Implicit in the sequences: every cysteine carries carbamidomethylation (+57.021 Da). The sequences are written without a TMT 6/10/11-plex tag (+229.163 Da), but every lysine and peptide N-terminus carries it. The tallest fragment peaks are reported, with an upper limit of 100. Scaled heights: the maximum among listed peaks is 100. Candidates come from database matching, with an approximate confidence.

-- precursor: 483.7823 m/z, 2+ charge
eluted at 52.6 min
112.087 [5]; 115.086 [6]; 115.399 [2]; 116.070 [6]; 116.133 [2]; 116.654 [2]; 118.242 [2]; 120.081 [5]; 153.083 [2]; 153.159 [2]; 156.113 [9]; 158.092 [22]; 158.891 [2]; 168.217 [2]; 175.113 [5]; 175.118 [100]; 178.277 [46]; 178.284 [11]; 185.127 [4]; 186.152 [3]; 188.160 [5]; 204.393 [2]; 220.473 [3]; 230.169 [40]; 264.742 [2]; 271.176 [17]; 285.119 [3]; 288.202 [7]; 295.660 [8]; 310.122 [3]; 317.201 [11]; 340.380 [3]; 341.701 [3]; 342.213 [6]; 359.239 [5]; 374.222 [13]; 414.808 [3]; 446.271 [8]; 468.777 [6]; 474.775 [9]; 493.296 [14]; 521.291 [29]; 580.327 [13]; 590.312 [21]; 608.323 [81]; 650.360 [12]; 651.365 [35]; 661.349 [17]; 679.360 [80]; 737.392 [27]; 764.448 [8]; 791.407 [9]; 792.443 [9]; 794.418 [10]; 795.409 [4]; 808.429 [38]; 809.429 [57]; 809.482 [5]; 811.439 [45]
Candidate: SGFSALR (firm)
Elemental formula: C40[13C]4H72N11[15N]O12; Mass error: +0.3 ppm; Share of listed intensity explained: 63%; Bonds covered: 6 of 6; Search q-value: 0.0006; Measured neutral mass: 965.550 Da; Cleavage: one end was not made by the enzyme; Order not shown by the fragments: none
Peak labels: 112.087 imm. R-NH3 | 120.081 imm. F | 158.092 y1-NH3 | 175.118 y1 | 185.127 int(AL) | 230.169 tag ion | 271.176 y2-NH3 | 288.202 y2 | 317.201 b1 | 342.213 y3-NH3 | 359.239 y3 | 374.222 b2 | 446.271 y4 | 474.775 precursor-H2O 2+ | 493.296 a3 | 521.291 b3 | 580.327 a4 | 590.312 b4-H2O | 608.323 b4 | 650.360 y6 | 651.365 a5 | 661.349 b5-H2O | 679.360 b5 | 764.448 a6 | 792.443 b6

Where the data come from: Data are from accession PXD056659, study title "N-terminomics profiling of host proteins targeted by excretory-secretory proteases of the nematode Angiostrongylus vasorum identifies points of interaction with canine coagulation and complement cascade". The study's record names Canis lupus familiaris and Angiostrongylus vasorum. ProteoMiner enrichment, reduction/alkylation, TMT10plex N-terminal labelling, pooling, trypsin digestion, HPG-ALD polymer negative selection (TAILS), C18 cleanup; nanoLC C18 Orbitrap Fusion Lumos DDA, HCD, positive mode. Conditions of this sample: material: serum; health: healthy; tmt channels: Angiostrongylus vasorum ESP-treated and PBS control, 5 dogs each; extract: post-polymer N-terminal peptides (TAILS). Digestion of the proteins employed trypsin. Run on Orbitrap Fusion Lumos, fragmented with HCD.